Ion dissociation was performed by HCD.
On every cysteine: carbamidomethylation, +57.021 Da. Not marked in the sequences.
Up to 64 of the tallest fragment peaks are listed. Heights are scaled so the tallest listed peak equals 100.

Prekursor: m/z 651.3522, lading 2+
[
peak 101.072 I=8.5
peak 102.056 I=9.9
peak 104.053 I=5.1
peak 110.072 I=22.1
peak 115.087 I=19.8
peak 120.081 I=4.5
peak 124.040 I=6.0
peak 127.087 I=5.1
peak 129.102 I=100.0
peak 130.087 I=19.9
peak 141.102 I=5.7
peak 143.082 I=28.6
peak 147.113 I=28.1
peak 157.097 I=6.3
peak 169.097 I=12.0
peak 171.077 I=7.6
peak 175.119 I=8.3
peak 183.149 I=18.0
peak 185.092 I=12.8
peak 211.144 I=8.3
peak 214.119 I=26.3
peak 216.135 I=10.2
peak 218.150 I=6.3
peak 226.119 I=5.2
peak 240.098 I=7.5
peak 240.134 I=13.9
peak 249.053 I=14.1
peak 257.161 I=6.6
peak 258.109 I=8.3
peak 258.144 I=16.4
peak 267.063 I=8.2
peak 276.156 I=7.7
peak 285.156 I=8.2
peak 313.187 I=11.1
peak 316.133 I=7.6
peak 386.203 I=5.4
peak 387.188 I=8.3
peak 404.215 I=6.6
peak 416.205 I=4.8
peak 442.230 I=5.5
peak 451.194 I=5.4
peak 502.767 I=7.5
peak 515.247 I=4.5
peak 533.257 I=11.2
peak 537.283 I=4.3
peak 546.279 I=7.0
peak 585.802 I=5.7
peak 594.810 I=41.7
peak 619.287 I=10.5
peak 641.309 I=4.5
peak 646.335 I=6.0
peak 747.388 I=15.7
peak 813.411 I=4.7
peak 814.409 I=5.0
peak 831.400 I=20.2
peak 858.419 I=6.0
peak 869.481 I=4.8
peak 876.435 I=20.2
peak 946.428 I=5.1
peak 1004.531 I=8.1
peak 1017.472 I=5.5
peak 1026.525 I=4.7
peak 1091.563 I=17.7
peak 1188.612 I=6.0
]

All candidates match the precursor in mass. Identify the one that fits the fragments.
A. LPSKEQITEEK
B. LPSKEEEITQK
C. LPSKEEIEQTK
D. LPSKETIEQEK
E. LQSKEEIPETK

LPSKETIEQEK (D).

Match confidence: confident, 99%
What each peak is:
101.072  imm Q
102.056  imm E
129.102  y1-H2O
130.087  y1-NH3
147.113  y1
183.149  a2
211.144  b2
258.144  y2-H2O
276.156  y2
313.187  int(PSK)
386.203  y3-H2O
387.188  y3-NH3
404.215  y3
442.230  int(PSKE)
502.767  y8²⁺
515.247  y4-H2O
533.257  y4
537.283  y9-H2O²⁺
546.279  y9²⁺
585.802  y10-H2O²⁺
594.810  y10²⁺
646.335  y5
747.388  y6
858.419  y7-H2O
876.435  y7
1004.531  y8
1091.563  y9
1188.612  y10